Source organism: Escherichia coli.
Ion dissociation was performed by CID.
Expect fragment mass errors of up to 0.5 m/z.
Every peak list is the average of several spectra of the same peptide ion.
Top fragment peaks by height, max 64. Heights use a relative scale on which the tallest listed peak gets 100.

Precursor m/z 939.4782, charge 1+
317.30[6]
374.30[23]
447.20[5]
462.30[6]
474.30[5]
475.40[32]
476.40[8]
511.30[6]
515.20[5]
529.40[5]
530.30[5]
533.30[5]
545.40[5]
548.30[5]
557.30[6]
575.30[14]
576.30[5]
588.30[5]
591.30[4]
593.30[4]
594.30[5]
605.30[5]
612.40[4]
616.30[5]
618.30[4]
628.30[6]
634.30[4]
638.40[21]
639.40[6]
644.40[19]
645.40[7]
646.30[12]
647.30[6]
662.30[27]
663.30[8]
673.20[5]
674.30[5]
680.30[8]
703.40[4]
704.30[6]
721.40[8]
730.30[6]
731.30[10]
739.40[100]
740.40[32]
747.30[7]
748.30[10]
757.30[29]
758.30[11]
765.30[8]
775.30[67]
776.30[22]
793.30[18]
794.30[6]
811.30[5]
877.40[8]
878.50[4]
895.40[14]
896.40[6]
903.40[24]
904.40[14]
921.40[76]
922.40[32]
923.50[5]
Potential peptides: {"AETYTGGLK": "99%"}
PTMs: none | Formula: C41H66N10O15 | Bond coverage: 6 of 8 | Protein: Outer membrane porin C (ompC, P06996) | Position in protein: 239-247
Fragment annotation:
374.30: y4
475.40: y5
476.40: y5 isotope
638.40: y6
639.40: y6 isotope
662.30: b7-H2O
663.30: b7-H2O isotope
680.30: b7
739.40: y7
740.40: y7 isotope
775.30: b8-H2O
776.30: b8-H2O isotope
793.30: b8
794.30: b8 isotope
921.40: precursor-H2O